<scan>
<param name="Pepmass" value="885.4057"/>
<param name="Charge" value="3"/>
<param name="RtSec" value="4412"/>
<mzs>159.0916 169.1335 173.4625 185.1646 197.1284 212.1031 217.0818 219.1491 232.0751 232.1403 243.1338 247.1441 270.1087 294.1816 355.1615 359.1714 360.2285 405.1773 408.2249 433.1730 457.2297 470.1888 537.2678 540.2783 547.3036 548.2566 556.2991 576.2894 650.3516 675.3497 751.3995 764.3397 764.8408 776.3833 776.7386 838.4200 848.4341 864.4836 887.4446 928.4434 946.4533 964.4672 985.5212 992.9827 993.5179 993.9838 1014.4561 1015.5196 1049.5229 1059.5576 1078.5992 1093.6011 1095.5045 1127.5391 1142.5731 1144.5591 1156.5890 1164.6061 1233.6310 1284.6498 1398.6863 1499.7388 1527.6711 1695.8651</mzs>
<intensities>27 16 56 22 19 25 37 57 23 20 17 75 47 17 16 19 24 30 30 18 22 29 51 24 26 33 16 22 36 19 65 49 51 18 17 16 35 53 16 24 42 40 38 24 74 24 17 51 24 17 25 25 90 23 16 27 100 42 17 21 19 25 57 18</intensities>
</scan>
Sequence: AC[+57.0215]IPEQDSLLPGDYPC[+57.0215]YVTGWGR
ID confidence: 90%
Next best: none in contention
PTMs: carbamidomethylation on C2 and carbamidomethylation on C16 | Chemical formula: C117H172N30O37S2 | Explained intensity: 22% | Bond coverage: 7 of 22 | Termini: one end was not made by the enzyme | Order not fixed by the main ion series: A1-C2, I3-L9, P11-Y14, P15-C16, Y17-V18, T19-W21, G22-R23
Assigned peaks: 232.1403 y_2; 576.2894 y_5; 838.4200 y_7; 1095.5045 y_9; 548.2566 y_9++; 1527.6711 y_13; 764.3397 y_13++; 232.0751 b_2; 1014.4561 b_9; 1127.5391 b_10; 457.2297 y_4-H2O; 159.0916 imm W; 764.8408 y_13++ iso1

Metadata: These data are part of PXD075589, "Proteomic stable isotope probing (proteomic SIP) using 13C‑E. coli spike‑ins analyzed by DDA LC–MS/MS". Sample conditions: organism: mouse gut microbiome with Escherichia coli spike-in; material: feces peptides spiked with E. coli peptides; treatment: 13C-labeled E. coli peptide spike-in; dose: 2 atom% 13C. The enzyme used for digestion was trypsin. The peptide ions were fragmented by HCD; the mass spectrometer was Orbitrap Fusion.